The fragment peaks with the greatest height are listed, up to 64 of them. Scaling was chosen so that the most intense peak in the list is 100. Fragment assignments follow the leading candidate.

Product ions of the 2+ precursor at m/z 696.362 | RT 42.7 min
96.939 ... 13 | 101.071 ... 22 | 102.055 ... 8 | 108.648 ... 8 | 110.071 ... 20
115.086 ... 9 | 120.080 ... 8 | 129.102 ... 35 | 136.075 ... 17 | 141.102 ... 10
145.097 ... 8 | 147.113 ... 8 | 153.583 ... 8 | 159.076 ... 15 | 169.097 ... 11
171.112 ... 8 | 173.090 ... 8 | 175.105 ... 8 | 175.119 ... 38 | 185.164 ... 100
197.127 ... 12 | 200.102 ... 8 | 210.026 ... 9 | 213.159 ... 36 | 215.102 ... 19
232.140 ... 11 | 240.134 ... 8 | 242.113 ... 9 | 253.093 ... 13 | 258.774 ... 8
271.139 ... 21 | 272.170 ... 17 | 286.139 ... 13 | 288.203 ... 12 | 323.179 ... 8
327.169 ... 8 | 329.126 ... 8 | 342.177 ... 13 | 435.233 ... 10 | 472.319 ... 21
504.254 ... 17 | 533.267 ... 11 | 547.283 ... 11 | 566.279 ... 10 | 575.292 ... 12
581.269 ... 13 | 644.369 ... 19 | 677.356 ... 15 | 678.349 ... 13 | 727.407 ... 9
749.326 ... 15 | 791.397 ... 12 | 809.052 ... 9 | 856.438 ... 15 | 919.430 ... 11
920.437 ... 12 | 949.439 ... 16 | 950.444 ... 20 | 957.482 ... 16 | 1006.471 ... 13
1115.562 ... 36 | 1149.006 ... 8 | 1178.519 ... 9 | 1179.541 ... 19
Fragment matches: imm(E) = 102.055, y1 = 175.119, a2 = 185.164, b2 = 213.159, y2 = 288.203, y4 = 472.319, y11-H2O²⁺ = 581.269, y6 = 644.369, y7-CH4SO = 727.407, y7 = 791.397, y8 = 920.437, y11-CH4SO = 1115.562, y11 = 1179.541
What it could be: {"IVGTTEM[Oxidation]GDAILR": "confident, 99%"}
Modified residues: oxidation on M7; Theoretical neutral mass: 1390.7126 Da; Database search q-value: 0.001; Protein: 3-isopropylmalate dehydrogenase (leuB, A0A0K2G8M7); Neutral mass: 1390.709 Da

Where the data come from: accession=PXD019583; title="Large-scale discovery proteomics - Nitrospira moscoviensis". The sample originates from Nitrospira moscoviensis. Conditions of this sample: run type: fraction series; strain: M-1; genome: NZ_CP011801.1; material: cells; medium: NOB mineral salts medium with nitrite; setting: membrane bioreactor, steady state; extract: soluble protein fraction, high pH reversed-phase fractionated; fraction: high pH fraction 3. The protein sample was treated with trypsin for digestion. Note that the instrument was Q Exactive.